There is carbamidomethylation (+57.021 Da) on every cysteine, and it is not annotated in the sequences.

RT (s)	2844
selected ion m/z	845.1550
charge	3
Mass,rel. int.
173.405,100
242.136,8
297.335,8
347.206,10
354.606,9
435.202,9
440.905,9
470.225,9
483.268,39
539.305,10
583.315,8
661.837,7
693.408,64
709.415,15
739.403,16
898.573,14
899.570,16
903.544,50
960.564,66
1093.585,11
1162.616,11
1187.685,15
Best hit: GVPLGSDIPVNLAINLGPLPLPPGGR
Estimated confidence: about even
Observed mass: 2532.443 Da
Assigned peaks: 242.136 [y5++], 347.206 [y7++], 470.225 [internal-PLGSD], 483.268 [y5], 693.408 [y7], 739.403 [b8], 903.544 [y9], 960.564 [y10], 1187.685 [y12]

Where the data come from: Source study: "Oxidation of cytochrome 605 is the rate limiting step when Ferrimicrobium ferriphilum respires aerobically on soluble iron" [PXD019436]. Organism(s): Ferrimicrobium acidiphilum DSM 19497. Sample details: strain: DSM 19497; material: cells. The proteins had been digested by trypsin. The peptide ions were fragmented by HCD; the mass spectrometer was Orbitrap Fusion.